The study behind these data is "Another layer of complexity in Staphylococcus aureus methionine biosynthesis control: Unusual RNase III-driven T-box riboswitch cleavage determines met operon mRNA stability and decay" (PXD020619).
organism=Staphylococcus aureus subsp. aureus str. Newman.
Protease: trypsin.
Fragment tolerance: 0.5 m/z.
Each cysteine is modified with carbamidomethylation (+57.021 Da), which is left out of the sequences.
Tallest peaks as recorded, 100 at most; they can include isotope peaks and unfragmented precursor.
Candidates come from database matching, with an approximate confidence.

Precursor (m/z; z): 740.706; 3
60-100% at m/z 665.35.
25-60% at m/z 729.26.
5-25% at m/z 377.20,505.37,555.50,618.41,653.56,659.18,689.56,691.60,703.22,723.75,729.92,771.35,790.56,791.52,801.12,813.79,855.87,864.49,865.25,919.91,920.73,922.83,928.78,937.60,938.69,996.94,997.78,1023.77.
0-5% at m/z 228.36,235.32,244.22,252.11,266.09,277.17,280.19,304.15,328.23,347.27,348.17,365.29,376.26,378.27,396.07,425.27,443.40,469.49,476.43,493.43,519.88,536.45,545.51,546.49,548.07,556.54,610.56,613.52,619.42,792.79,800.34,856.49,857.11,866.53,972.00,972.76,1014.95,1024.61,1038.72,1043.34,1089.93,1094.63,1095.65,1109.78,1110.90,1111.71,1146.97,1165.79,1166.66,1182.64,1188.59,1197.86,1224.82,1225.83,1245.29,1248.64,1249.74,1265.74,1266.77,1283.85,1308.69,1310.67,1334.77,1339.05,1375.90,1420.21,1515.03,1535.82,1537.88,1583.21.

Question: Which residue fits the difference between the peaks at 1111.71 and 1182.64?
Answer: Peak-to-peak difference 70.93; matches alanine (A), residue mass 71.04.

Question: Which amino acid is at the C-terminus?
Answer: Arginine, written R.

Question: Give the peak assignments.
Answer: 377.20 -> y3 | 505.37 -> y4 | 618.41 -> y5 | 689.56 -> y6 | 790.56 -> y7 | 937.60 -> y8 | 469.49 -> y8^2 | 1038.72 -> y9 | 519.88 -> y9^2 | 555.50 -> y10^2 | 1224.82 -> y11 | 864.49 -> y15^2 | 928.78 -> y16^2 | 996.94 -> y17^2 | 665.35 -> y17^3 | 703.22 -> y18^3 | 365.29 -> b3 | 493.43 -> b4 | 1111.71 -> b9 | 1182.64 -> b10 | 922.83 -> b16^2 | 1023.77 -> b18^2 | 546.49 -> y10-H2O^2 | 866.53 -> b7-NH3 | 855.87 -> y15-H2O^2 or y15-NH3^2 | 919.91 -> y16-H2O^2 or y16-NH3^2 | 378.27 -> y3 M+1 | 619.42 -> y5 M+1 | 938.69 -> y8 M+1 | 1225.83 -> y11 M+1

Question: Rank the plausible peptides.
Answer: LNHQQDFIDATFTALKSDR
Reliability: 99%

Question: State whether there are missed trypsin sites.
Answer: 1 left uncut: after K16.

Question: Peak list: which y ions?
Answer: y3, y4, y5, y6, y7, y8, y9, y10, y11, y15, y16, y17 and y18.